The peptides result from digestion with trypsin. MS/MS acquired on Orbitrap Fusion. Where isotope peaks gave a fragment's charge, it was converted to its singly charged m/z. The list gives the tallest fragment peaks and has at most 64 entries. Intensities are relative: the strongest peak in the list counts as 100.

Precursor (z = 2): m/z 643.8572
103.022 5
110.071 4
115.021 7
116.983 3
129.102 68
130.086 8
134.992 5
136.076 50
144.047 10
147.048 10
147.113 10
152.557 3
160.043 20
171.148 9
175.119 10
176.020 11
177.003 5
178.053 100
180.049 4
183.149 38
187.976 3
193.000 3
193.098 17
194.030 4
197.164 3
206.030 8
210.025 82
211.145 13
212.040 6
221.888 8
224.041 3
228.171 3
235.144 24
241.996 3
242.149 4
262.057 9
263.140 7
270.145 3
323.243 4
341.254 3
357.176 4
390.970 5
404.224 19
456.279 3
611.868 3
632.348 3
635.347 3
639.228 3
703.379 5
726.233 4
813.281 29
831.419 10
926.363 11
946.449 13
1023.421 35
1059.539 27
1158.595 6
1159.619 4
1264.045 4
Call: KVIDQALDAGTR
Probability: 99%
Mods: none
Formula: C54H95N17O19
Calculated mass: 1285.6990 Da
Error: +0.6 ppm
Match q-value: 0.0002
Observed mass: 1285.700 Da
Residues the ladder does not order: L7-D8, A9-T11
Peak annotations: 175.119 y1+, 404.224 y4+, 632.348 y6+, 703.379 y7+, 831.419 y8+, 946.449 y9+, 1059.539 y10+, 1158.595 y11+, 228.171 b2+, 341.254 b3+, 456.279 b4+, 211.145 b2-NH3+, 323.243 b3-H2O+, 635.347 precursor-NH3++